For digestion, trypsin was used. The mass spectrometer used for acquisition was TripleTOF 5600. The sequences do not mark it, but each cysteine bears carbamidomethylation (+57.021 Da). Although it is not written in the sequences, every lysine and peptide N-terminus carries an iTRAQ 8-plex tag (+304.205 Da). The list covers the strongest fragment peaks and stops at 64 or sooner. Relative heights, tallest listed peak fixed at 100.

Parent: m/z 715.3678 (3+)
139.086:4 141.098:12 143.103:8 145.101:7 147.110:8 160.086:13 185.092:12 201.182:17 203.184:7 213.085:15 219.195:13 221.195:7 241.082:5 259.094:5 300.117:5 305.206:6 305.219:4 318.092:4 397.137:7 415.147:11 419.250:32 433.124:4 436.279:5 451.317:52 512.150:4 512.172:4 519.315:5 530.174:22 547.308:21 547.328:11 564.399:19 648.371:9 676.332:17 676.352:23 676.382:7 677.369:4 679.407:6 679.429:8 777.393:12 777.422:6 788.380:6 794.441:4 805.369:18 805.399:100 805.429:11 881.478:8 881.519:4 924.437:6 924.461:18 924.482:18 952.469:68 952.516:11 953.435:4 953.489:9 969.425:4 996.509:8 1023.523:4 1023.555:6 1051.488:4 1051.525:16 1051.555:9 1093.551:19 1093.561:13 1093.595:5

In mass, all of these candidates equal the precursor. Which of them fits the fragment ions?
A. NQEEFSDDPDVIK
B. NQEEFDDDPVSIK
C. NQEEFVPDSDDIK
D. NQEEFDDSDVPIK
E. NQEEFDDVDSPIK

C
Matched b and y ions by option: 7 for A, 7 for B, 13 for C, 7 for D and 7 for E.

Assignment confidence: very strong
Peak annotations: 185.09 int(PD-CO), 213.09 int(PD), 300.12 int(PDS), 318.09 int(DSD), 415.15 int(PDSD), 419.25 b1, 451.32 y1, 519.32 a2, 547.31 b2, 564.40 y2, 648.37 a3, 676.35 b3, 679.43 y3, 777.42 y4-NH3, 788.38 b4-NH3, 794.44 y4, 805.40 b4, 881.48 y5, 924.46 a5, 952.47 b5, 996.51 y6, 1051.53 b6, 1093.56 y7